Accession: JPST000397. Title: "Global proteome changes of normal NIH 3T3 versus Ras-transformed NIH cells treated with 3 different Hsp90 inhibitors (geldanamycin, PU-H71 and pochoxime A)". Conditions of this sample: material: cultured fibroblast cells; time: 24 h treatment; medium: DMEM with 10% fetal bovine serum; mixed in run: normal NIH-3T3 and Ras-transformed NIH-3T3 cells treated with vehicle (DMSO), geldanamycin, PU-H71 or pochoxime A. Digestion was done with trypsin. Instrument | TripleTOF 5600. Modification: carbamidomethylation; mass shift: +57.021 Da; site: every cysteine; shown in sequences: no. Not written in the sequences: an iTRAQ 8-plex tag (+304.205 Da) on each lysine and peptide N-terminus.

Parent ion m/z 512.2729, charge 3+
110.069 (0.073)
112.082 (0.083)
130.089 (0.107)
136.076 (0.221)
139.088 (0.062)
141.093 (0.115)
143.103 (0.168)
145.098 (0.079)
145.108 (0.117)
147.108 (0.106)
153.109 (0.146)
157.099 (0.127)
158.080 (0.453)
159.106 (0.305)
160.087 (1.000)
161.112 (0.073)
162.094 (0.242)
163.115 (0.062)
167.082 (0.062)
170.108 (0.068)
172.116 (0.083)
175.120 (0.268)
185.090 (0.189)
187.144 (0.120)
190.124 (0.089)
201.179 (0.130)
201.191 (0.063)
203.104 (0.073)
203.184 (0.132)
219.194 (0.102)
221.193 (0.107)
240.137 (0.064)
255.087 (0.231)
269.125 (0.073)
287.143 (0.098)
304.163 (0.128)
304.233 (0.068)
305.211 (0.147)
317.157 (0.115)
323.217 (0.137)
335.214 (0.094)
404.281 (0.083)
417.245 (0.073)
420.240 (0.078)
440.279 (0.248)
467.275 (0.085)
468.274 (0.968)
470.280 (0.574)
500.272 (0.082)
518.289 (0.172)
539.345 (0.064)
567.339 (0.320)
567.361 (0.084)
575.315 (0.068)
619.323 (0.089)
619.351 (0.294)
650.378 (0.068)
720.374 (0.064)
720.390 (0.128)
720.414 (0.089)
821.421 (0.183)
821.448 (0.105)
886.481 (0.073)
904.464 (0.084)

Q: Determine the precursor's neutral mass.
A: In daltons, 1533.797, from (m/z − 1.00728) × 3.

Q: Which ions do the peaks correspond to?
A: 175.120 is y1 +R, 304.163 is y2 +E, 417.245 is y3 +L, 518.289 is y4 +T, 619.351 is y5 +T, 720.390 is y6 +T, 821.448 is y7 +T, 468.274 is b1 +Y, 567.339 is b2 +V, 440.279 is a1, 539.345 is a2, 136.076 is imm Y, 305.211 is intact tag

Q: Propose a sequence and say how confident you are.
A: YVM[Oxidation]TTTTLER
ID confidence: almost certain, 99%

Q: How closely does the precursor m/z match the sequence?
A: Calculation gives m/z 512.2745, hence an error of -3.0 ppm.

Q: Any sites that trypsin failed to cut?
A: Zero.